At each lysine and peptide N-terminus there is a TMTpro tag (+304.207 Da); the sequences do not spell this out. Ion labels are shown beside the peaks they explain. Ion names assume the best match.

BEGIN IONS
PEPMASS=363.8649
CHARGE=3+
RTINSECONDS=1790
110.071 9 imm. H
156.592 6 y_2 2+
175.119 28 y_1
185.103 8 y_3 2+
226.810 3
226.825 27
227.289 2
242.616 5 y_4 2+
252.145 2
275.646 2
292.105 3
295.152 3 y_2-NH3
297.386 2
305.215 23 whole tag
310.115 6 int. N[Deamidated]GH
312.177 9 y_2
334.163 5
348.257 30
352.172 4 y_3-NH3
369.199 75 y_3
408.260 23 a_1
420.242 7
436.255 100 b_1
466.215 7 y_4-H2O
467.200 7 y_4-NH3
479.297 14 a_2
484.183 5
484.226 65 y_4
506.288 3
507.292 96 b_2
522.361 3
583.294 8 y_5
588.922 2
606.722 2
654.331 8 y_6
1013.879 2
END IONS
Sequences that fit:
1) MAVN[Deamidated]GHR [very strong]
Modified residues: deamidation on N4; Chemical formula: C39[13C]7H77N13[15N]2O13S; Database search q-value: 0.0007; Residues the ladder does not order: none

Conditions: Digestion protease: trypsin. Measurements were performed with Orbitrap Fusion Lumos as the instrument.